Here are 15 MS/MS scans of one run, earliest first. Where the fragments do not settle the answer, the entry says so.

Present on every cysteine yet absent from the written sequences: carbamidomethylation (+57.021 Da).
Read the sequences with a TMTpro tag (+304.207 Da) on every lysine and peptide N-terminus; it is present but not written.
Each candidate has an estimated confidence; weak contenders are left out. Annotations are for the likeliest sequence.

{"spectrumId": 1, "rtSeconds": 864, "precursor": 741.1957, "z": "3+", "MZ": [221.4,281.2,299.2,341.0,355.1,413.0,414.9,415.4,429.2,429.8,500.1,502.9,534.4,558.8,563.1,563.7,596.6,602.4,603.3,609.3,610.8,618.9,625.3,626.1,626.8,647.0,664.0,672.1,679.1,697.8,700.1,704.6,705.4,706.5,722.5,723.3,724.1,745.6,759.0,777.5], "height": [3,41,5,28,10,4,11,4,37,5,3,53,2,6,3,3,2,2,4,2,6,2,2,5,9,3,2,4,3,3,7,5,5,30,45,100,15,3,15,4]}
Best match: no confident match

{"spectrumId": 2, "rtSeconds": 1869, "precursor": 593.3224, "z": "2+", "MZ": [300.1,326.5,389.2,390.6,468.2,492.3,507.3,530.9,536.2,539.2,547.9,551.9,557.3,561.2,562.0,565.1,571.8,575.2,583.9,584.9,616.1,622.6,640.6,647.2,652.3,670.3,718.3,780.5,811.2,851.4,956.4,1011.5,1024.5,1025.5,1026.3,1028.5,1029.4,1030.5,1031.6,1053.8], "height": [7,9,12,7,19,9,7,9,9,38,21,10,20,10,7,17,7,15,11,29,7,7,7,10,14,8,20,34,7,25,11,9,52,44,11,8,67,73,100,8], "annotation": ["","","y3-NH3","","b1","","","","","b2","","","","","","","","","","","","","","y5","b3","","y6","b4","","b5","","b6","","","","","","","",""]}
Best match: YALQACR (confident, 99%)
Precursor mass error: +0.5 ppm; Share of listed intensity explained: 23%; Protein match: Macrophage mannose receptor 1 (Mrc1, Q61830); Order not shown by the fragments: none

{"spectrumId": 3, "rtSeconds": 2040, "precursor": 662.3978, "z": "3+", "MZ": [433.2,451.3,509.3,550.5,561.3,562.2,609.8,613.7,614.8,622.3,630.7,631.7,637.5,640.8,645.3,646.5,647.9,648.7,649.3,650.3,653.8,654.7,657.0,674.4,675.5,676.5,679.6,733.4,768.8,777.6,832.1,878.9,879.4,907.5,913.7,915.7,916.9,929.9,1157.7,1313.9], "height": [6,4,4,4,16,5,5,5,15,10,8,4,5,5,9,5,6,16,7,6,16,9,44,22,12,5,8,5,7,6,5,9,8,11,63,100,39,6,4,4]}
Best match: no reliable match

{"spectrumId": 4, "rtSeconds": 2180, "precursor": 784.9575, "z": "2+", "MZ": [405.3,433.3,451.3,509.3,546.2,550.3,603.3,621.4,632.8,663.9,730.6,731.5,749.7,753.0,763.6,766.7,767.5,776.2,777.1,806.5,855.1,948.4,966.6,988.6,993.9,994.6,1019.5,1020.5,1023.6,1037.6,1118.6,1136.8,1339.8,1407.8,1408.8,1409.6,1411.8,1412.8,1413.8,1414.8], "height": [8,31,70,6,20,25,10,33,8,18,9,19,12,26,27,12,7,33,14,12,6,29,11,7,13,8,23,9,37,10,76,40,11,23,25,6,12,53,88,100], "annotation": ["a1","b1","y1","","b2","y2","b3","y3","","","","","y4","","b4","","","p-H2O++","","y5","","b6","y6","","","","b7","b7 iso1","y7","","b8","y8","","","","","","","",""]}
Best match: QLGCGQAVK (confident, 99%)
Precursor mass error: +0.2 ppm; Share of listed intensity explained: 51%; Protein match: Scavenger receptor cysteine-rich type 1 protein M130 (Cd163, Q2VLH6); Order not shown by the fragments: none

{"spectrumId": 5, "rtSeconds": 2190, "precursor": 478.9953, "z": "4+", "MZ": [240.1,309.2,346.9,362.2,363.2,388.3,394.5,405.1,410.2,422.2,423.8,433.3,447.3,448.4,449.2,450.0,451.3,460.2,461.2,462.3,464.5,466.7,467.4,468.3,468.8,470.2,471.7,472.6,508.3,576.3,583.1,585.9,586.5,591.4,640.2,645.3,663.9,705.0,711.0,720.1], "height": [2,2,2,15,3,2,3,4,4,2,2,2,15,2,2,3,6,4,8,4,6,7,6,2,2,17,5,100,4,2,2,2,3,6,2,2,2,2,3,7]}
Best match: no peptide assigned

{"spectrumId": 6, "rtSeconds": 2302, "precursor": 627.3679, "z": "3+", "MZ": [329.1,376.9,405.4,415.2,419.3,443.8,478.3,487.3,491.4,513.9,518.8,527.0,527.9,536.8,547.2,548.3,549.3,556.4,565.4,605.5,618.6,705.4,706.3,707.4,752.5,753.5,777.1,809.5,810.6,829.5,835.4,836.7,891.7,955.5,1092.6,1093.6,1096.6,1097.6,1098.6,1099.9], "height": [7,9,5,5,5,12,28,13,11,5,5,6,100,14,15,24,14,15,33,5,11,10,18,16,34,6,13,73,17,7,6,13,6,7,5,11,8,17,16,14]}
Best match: unknown

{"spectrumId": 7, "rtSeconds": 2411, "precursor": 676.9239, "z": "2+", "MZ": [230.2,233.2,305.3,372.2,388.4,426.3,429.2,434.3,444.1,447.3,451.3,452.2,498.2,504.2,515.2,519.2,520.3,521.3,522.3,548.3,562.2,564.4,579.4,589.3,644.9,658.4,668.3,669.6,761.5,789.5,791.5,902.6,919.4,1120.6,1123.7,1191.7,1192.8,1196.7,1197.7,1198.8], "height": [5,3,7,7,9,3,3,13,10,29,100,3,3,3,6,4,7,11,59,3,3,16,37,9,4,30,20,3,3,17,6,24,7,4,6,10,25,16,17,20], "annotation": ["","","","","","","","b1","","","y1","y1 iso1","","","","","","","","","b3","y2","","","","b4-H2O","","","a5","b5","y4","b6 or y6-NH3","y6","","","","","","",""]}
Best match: EAGNILK (tentative, 55%); alternatively other (tentative, 45%)

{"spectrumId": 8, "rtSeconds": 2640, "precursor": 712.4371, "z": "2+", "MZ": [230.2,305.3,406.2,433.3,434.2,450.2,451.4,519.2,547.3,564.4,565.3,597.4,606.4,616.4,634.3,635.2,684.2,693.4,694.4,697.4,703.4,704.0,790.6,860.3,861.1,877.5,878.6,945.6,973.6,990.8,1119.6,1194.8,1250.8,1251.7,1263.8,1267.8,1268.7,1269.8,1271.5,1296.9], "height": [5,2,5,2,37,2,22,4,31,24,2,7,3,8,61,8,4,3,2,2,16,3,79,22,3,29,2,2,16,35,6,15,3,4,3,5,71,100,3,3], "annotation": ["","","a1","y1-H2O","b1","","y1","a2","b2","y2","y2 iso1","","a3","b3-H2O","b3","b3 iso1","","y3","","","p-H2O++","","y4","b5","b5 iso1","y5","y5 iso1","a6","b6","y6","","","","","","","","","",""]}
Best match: ELSPELK (confident, 99%)
Precursor mass error: +1.2 ppm; Share of listed intensity explained: 63%; Order not shown by the fragments: none

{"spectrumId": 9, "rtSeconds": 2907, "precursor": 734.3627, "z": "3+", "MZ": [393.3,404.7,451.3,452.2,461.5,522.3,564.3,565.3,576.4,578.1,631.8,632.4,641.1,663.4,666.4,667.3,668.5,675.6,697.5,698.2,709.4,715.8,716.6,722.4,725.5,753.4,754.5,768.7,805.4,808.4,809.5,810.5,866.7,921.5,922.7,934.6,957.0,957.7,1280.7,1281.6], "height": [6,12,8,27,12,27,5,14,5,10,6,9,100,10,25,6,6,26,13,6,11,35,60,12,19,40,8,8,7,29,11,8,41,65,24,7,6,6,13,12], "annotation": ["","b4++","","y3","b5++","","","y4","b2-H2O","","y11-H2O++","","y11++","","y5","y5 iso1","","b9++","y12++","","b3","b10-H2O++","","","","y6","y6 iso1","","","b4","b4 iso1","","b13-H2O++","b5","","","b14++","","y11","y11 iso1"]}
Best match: ECDVLPDDTVSTLYNR (fairly confident, 90%)
Precursor mass error: +0.9 ppm; Share of listed intensity explained: 69%; Protein match: Cytosolic 10-formyltetrahydrofolate dehydrogenase (Aldh1l1, Q8R0Y6); Order not shown by the fragments: E1-D3, P6-T9, N15-R16

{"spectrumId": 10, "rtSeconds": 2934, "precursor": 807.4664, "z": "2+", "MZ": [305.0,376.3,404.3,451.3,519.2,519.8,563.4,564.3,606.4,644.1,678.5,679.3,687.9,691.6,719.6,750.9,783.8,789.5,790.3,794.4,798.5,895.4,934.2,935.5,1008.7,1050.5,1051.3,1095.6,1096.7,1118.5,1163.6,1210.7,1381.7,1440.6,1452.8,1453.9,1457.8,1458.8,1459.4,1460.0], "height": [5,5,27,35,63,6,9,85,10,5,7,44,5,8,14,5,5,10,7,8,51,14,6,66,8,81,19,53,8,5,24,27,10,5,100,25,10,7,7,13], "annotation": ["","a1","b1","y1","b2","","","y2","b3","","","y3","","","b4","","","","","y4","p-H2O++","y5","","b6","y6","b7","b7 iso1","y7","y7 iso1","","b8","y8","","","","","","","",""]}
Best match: VDSLTDDIK (confident, 99%)
Precursor mass error: +0.8 ppm; Share of listed intensity explained: 71%; Protein match: Keratin, type II cytoskeletal 72 (Krt72, Q6IME9); Order not shown by the fragments: none

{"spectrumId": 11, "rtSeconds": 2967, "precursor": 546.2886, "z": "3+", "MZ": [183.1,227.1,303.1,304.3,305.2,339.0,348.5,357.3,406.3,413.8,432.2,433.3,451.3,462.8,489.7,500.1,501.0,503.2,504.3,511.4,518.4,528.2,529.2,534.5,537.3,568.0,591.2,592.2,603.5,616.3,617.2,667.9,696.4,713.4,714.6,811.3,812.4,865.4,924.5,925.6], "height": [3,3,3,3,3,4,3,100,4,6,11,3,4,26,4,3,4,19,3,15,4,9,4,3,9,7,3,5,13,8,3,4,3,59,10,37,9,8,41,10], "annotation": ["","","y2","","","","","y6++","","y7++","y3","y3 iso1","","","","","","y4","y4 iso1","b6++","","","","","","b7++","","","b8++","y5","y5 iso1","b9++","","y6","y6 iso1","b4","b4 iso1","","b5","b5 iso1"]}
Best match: EFDDLPLAEQR (confident, 99%)
Precursor mass error: +0.7 ppm; Share of listed intensity explained: 77%; Protein match: Sarcoplasmic/endoplasmic reticulum calcium ATPase 1 (Atp2a1, Q8R429); Order not shown by the fragments: E1-D4, Q10-R11

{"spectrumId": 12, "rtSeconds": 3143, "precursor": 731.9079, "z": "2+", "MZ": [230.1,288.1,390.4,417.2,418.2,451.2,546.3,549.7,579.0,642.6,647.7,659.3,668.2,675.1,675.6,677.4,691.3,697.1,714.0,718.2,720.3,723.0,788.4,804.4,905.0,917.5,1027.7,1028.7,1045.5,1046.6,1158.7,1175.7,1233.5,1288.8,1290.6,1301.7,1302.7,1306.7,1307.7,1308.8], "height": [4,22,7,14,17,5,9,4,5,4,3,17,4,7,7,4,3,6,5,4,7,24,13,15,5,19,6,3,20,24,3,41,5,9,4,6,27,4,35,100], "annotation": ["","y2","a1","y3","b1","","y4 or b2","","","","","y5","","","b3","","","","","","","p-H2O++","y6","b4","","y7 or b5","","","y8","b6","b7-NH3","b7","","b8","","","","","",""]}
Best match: IQEELEELR (confident, 99%)
Precursor mass error: +0.9 ppm; Share of listed intensity explained: 50%; Protein match: Ribosome-binding protein 1 (Rrbp1, Q6ZPS0); Order not shown by the fragments: Q2-E3, L5-E6

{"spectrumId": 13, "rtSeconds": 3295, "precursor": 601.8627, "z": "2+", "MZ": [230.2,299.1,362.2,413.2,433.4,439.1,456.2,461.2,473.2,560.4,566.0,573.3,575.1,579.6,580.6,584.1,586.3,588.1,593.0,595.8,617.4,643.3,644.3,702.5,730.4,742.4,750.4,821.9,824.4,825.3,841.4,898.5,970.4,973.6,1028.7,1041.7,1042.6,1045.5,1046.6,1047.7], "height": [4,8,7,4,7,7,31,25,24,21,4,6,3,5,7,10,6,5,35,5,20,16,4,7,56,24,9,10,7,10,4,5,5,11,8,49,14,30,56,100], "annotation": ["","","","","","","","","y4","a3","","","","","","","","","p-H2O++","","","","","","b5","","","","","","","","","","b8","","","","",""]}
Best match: VPSAAGLQR (doubtful, 30%); alternatively other (leaning, 70%)

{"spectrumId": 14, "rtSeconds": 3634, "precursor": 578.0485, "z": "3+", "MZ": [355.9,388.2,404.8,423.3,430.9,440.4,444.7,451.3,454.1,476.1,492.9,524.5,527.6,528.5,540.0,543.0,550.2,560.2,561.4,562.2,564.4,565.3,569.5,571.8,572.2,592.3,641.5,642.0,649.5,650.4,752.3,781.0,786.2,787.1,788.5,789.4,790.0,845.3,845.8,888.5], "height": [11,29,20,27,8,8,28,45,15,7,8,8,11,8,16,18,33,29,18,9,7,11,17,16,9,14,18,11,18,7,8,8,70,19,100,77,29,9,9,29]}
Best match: unassigned

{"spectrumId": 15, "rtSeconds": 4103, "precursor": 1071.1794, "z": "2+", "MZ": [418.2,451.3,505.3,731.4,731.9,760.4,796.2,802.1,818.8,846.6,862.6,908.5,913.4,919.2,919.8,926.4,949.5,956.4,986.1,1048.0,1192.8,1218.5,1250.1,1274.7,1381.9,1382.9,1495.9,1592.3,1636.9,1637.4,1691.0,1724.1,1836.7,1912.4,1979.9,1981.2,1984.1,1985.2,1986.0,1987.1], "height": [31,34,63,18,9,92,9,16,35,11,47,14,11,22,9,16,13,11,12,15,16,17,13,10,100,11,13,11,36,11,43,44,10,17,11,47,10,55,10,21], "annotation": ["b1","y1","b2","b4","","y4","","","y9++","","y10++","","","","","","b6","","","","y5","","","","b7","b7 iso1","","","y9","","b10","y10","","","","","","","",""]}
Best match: ISPEAFKPLVK (confident, 99%)
Precursor mass error: +0.0 ppm; Share of listed intensity explained: 59%; Protein match: Decorin (Dcn, P28654); Order not shown by the fragments: P3-E4, A5-F6, P8-V10

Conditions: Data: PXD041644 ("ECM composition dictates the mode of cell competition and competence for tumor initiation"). Species of origin: Mus musculus. Quantitative proteomics of mouse ear and back skin dermis, with and without oncogenic SmoM2 expression, to test whether dermis composition differs between skin regions and affects basal cell carcinoma initiation. The 12 samples were TMT-labelled, pooled and fractionated. Cleavage enzyme: trypsin. Spectra from Orbitrap Fusion Lumos, fragmentation method CID. Fragment m/z values are accurate only to about 0.5.